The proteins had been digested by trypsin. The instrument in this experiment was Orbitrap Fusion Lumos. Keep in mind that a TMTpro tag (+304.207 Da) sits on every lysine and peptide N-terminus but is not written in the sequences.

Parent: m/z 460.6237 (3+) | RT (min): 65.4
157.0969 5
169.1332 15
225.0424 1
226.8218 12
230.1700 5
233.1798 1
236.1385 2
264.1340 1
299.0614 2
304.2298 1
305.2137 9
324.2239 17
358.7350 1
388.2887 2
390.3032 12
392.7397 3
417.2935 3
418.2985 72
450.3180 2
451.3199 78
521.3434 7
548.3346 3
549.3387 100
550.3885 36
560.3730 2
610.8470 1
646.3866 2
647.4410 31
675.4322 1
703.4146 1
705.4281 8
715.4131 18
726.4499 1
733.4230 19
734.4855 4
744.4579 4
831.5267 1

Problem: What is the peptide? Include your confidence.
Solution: LMPSPVK [99%]

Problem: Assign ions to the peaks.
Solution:
* 305.2137 = cleaved tag
* 324.2239 = y3²⁺
* 358.7350 = y4-H2O²⁺
* 390.3032 = a1
* 418.2985 = b1
* 451.3199 = y1
* 521.3434 = a2
* 549.3387 = b2
* 550.3885 = y2
* 646.3866 = b3
* 647.4410 = y3
* 705.4281 = a4
* 715.4131 = b4-H2O
* 733.4230 = b4
* 831.5267 = y5

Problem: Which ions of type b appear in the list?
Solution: b1, b2, b3 and b4.

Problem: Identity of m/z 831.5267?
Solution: m/z 831.5267 is labelled y5, which refers to the last 5 residues (PSPVK), charge 1+.